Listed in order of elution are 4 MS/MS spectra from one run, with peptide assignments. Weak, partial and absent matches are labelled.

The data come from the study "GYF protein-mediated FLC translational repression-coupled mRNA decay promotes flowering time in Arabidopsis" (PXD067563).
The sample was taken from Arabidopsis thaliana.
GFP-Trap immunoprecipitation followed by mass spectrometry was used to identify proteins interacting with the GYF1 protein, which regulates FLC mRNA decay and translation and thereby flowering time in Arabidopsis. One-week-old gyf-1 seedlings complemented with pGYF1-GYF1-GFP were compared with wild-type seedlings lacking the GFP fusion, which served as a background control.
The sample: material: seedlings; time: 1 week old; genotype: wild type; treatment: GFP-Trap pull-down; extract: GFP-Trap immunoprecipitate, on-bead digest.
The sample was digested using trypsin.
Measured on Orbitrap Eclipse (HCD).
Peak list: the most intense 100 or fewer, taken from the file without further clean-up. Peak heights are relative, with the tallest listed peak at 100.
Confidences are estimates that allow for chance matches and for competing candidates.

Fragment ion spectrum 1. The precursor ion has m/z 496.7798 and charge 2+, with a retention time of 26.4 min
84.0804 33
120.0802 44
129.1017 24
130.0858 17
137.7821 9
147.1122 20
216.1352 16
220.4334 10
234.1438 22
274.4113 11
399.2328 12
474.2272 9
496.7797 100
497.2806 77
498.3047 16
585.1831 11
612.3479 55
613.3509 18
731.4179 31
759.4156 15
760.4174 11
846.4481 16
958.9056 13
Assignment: RLEVNFSK
Assignment confidence: 80%
Fragment assignments:
m/z 496.7797: precursor 2+
m/z 497.2806: precursor 2+ 13C
m/z 612.3479: b_5
m/z 120.0802: imm. F
m/z 84.0804: imm. K-NH3
m/z 731.4179: a_6
m/z 129.1017: y_1-H2O
m/z 234.1438: y_2
m/z 147.1122: y_1
m/z 613.3509: b_5 13C
m/z 130.0858: y_1-NH3
m/z 216.1352: y_2-H2O
m/z 846.4481: b_7
m/z 759.4156: b_6
m/z 399.2328: b_3
m/z 760.4174: b_6 13C

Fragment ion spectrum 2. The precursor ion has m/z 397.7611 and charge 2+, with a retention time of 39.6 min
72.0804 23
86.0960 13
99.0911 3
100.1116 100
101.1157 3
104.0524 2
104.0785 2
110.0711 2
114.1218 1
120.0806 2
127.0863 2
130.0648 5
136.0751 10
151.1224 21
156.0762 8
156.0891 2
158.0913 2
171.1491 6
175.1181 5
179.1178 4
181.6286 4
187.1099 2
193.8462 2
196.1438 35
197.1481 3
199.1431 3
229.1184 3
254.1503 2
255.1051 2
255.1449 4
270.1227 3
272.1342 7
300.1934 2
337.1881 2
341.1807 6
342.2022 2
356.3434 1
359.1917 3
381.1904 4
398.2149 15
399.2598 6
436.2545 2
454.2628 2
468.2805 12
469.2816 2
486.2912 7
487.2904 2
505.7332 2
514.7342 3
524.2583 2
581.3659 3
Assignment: not identified

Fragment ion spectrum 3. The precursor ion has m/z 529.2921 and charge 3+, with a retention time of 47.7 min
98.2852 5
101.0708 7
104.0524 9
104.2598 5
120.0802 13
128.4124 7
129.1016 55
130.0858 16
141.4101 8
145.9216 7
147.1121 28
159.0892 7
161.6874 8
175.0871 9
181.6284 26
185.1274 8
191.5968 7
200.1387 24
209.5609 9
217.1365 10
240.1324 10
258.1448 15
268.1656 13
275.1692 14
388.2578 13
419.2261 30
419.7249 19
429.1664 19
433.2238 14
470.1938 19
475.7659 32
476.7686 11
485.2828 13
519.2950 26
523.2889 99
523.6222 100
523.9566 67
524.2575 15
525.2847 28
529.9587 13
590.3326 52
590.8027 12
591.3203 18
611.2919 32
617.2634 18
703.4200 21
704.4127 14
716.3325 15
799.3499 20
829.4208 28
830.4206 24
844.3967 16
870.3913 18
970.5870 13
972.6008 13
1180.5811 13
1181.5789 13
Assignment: EDKDKPGLLAMLQK
Assignment confidence: 99%
Fragment assignments:
m/z 523.6222: precursor-H2O 3+ 13C
m/z 523.2889: precursor-H2O 3+
m/z 523.9566: precursor-H2O 3+ 13C2
m/z 129.1016: y_1-H2O
m/z 590.3326: y_5
m/z 525.2847: b_10-H2O 2+
m/z 147.1121: y_1
m/z 519.2950: y_4
m/z 703.4200: y_6
m/z 470.1938: b_4-H2O
m/z 130.0858: y_1-NH3
m/z 258.1448: y_2-NH3
m/z 433.2238: b_8-H2O 2+
m/z 275.1692: y_2
m/z 1180.5811: b_11-H2O
m/z 268.1656: internal PGL
m/z 388.2578: y_3
m/z 1181.5789: b_11-H2O 13C
m/z 970.5870: y_9
m/z 590.8027: b_11-H2O 2+
m/z 104.0524: imm. M
m/z 185.1274: internal LA
m/z 101.0708: imm. Q

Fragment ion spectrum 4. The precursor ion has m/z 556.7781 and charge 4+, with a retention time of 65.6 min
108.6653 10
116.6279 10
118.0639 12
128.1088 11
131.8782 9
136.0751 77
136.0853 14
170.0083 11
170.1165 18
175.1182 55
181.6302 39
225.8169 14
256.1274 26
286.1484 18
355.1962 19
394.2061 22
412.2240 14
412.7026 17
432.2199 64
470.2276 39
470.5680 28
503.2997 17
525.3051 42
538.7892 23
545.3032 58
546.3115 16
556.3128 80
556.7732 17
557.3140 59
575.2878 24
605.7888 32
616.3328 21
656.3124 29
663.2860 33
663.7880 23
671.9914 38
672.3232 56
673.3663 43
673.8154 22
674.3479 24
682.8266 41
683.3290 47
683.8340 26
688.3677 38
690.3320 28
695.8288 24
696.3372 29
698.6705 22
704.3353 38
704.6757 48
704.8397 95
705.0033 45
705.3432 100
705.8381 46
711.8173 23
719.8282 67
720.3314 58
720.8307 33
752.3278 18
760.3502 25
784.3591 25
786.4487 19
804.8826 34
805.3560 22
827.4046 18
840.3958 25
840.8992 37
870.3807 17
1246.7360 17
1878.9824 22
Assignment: unassigned